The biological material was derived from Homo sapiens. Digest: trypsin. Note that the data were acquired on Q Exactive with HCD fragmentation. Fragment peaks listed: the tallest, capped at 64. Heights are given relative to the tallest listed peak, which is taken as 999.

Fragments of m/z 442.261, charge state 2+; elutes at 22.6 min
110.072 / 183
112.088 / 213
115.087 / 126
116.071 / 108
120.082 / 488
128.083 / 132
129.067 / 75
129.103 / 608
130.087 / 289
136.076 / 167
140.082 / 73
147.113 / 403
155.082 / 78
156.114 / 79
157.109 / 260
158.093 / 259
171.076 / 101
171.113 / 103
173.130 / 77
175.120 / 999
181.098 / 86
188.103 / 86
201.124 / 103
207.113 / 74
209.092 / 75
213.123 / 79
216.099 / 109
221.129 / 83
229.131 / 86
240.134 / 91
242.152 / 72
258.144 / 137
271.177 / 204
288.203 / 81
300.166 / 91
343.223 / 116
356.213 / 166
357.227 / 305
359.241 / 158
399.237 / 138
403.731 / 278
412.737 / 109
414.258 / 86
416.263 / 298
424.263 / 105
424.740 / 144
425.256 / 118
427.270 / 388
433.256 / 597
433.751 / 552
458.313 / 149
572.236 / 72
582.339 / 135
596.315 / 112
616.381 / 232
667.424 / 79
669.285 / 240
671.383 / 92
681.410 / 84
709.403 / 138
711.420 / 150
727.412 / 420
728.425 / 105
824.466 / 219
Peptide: RPVDQLR 0.95
Theoretical neutral mass: 882.5035 Da
Intensity explained: 36%
Protein: Nuclear pore complex protein Nup155 (NUP155, O75694)
Location: 515-521
Organism: Homo sapiens
Observed mass: 882.507 Da
Ion assignments: 112.088 imm(R-NH3); 157.109 y1-H2O; 158.093 y1-NH3; 175.120 y1; 271.177 y2-NH3; 288.203 y2; 399.237 y3-NH3; 416.263 y3; 433.256 p-H2O^2+; 433.751 p-NH3^2+; 596.315 b5; 681.410 a6; 709.403 b6; 727.412 y6